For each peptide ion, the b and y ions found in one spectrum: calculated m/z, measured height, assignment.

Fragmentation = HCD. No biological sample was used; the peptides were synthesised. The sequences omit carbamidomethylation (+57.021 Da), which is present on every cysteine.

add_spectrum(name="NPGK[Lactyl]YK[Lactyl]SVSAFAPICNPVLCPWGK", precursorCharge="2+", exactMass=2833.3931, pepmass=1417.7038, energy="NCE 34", peak_mz=[832.420, 487.266, 469.241, 269.124, 212.103], intensity=[45, 100, 38, 23, 28], label=["b6", "y4", "b4", "b3", "b2"])

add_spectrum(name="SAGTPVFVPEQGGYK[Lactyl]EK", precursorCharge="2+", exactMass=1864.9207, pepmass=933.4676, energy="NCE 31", peak_mz=[1549.790, 1452.737, 1353.668, 1206.600, 1107.532, 1010.479, 881.436, 775.398, 759.404, 753.378, 696.356, 677.338, 660.335, 639.335, 554.269, 513.267, 476.271, 414.198, 317.146, 276.155, 216.098, 159.076, 147.113], intensity=[12, 2, 17, 15, 100, 1, 9, 3, 1, 12, 2, 1, 5, 2, 3, 2, 7, 1, 11, 3, 8, 17, 13], label=["y13", "y12", "y11", "y10", "y9", "y8", "y7", "y13++", "b8", "y6", "y5", "y11++", "b7", "y4", "y9++", "b6", "y3", "b5", "b4", "y2", "b3", "b2", "y1"])

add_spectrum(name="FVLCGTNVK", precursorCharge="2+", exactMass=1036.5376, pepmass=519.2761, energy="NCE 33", peak_mz=[890.476, 791.408, 678.328, 678.324, 520.259, 518.293, 461.272, 396.208, 360.228, 360.224, 339.666, 247.144, 246.181, 147.113], intensity=[9, 100, 57, 57, 1, 31, 5, 5, 10, 10, 4, 39, 3, 6], label=["y8", "y7", "b6", "y6", "b4", "y5", "y4", "y7++", "b3", "y3", "y6++", "b2", "y2", "y1"])

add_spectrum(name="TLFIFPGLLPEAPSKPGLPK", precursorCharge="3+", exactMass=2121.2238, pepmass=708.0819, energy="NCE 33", peak_mz=[1500.878, 1233.720, 1120.636, 1023.583, 894.541, 824.477, 823.504, 750.943, 560.822, 511.324, 475.292, 447.774, 412.255, 362.207, 256.166, 244.166, 215.139, 147.113], intensity=[5, 8, 100, 4, 12, 16, 24, 31, 21, 19, 4, 3, 6, 40, 2, 22, 50, 7], label=["y15", "y12", "y11", "y10", "y9", "y16++", "y8", "y15++", "y11++", "y5", "b4", "y9++", "y8++", "b3", "y5++", "y2", "b2", "y1"])

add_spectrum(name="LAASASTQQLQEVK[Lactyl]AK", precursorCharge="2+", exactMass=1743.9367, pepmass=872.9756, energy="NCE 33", peak_mz=[1402.754, 1331.717, 1327.685, 1244.684, 1143.637, 887.520, 774.436, 646.377, 517.334, 418.266, 343.198, 256.166, 218.150, 185.128, 147.113], intensity=[30, 38, 50, 53, 33, 36, 44, 29, 39, 100, 29, 31, 59, 79, 55], label=["y12", "y11", "b13", "y10", "y9", "y7", "y6", "y5", "y4", "y3", "b4", "b3", "y2", "b2", "y1"])

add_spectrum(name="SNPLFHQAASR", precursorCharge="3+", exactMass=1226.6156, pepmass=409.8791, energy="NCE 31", peak_mz=[929.495, 816.411, 669.343, 570.799, 532.284, 513.778, 465.251, 448.225, 408.709, 404.225, 335.175, 333.188, 299.135, 262.151, 202.082, 175.119], intensity=[10, 23, 13, 9, 37, 52, 18, 5, 27, 55, 20, 15, 2, 18, 28, 100], label=["y8", "y7", "y6", "y10++", "y5", "y9++", "y8++", "b8++", "y7++", "y4", "y6++", "y3", "b3", "y2", "b2", "y1"])

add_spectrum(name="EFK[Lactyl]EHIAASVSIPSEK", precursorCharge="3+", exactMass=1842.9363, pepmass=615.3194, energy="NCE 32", peak_mz=[1085.526, 988.531, 927.457, 917.494, 856.420, 849.423, 846.457, 784.420, 759.425, 743.336, 660.356, 573.324, 477.234, 460.240, 363.187, 277.118, 276.155, 230.624, 147.113], intensity=[2, 8, 2, 24, 4, 1, 9, 16, 16, 5, 58, 3, 5, 100, 14, 3, 11, 5, 22], label=["b9", "y10", "b7", "y9", "b6", "b15++", "y8", "y14++", "y7", "b5", "y6", "y5", "b3", "y4", "y3", "b2", "y2", "y4++", "y1"])

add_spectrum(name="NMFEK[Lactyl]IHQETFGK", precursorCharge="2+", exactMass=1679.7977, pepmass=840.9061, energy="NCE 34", peak_mz=[1435.722, 1288.653, 1159.611, 972.461, 959.495, 846.410, 709.352, 644.830, 581.293, 580.309, 522.202, 480.251, 452.250, 393.159, 351.203, 246.091, 204.134, 147.113], intensity=[46, 29, 27, 18, 23, 100, 43, 15, 29, 19, 30, 13, 28, 41, 35, 68, 71, 58], label=["y11", "y10", "y9", "b7", "y8", "y7", "y6", "y10++", "y5", "y9++", "b4", "y8++", "y4", "b3", "y3", "b2", "y2", "y1"])

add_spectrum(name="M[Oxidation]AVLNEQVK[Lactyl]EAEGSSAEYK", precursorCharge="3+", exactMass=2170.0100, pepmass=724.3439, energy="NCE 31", peak_mz=[1369.648, 1270.580, 1230.604, 1070.464, 941.421, 901.445, 870.384, 802.376, 741.341, 715.845, 685.328, 684.320, 674.318, 597.288, 545.275, 510.256, 439.219, 431.232, 318.148, 310.176, 299.148, 219.080, 147.113], intensity=[5, 40, 3, 66, 57, 20, 27, 46, 48, 54, 5, 11, 12, 24, 30, 26, 2, 18, 62, 20, 3, 5, 100], label=["y12", "y11", "b10", "y10", "y9", "b8", "y8", "b7", "y7", "b12++", "y12++", "y6", "b6", "y5", "b5", "y4", "y3", "b4", "b3", "y2", "y5++", "b2", "y1"])

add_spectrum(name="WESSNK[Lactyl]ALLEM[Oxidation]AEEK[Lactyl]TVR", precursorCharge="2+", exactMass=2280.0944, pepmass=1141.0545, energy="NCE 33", peak_mz=[1477.757, 1293.635, 1180.551, 1051.509, 904.473, 833.436, 375.235, 316.129, 175.119], intensity=[48, 79, 59, 54, 35, 40, 75, 61, 100], label=["y12", "y10", "y9", "y8", "y7", "y6", "y3", "b2", "y1"])

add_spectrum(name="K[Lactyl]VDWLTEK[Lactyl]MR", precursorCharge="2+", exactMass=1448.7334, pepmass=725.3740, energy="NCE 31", peak_mz=[1249.625, 1150.556, 1035.529, 944.472, 849.450, 815.430, 736.366, 714.382, 638.318, 635.318, 601.298, 518.268, 506.276, 415.219, 306.159, 300.192, 175.119], intensity=[13, 100, 41, 1, 47, 3, 57, 5, 1, 10, 7, 1, 13, 51, 9, 31, 20], label=["y9", "y8", "y7", "b7", "y6", "b6", "y5", "b5", "b9++", "y4", "b4", "y7++", "y3", "b3", "y2", "b2", "y1"])

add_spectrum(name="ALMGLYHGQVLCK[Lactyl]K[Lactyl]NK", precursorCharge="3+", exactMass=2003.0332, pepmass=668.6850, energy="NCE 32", peak_mz=[1543.776, 1218.651, 1183.629, 1070.545, 971.477, 844.943, 843.418, 821.419, 661.388, 649.338, 609.829, 461.272, 422.213, 393.702, 373.190, 331.198, 261.156, 185.128, 147.113, 131.081], intensity=[1, 2, 1, 11, 7, 12, 1, 1, 25, 2, 2, 23, 3, 1, 3, 3, 22, 100, 13, 2], label=["b13", "y9", "b11", "b10", "b9", "y13++", "b8", "y5", "y4", "b6", "y9++", "y3", "b8++", "b7++", "b4", "y4++", "y2", "b2", "y1", "y2++"])

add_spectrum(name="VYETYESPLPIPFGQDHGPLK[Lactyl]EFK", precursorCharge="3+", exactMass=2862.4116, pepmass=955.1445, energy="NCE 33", peak_mz=[1781.922, 1571.785, 1327.664, 1142.584, 1027.557, 891.465, 890.498, 872.367, 786.396, 493.229, 392.182, 294.181, 263.139, 147.113], intensity=[18, 79, 13, 10, 23, 44, 16, 9, 100, 13, 16, 14, 50, 36], label=["y15", "y13", "y11", "y9", "y8", "y15++", "y7", "b7", "y13++", "b4", "b3", "y2", "b2", "y1"])

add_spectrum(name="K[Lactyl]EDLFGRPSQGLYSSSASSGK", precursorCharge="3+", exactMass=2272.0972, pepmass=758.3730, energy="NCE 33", peak_mz=[1355.644, 1287.633, 1043.500, 1036.998, 972.477, 918.468, 914.963, 873.395, 858.421, 784.887, 756.376, 710.332, 644.320, 623.299, 586.283, 558.277, 536.267, 459.738, 445.193, 378.198, 330.166, 312.153, 291.166, 204.134, 147.113], intensity=[9, 6, 10, 37, 100, 8, 33, 27, 52, 36, 9, 31, 9, 9, 25, 8, 7, 6, 64, 17, 37, 14, 19, 19, 18], label=["y14", "b11", "y11", "y20++", "y19++", "b7", "y18++", "y9", "y17++", "y16++", "y15++", "y8", "b11++", "y7", "y12++", "b4", "y6", "b7++", "b3", "y4", "b2", "y7++", "y3", "y2", "y1"])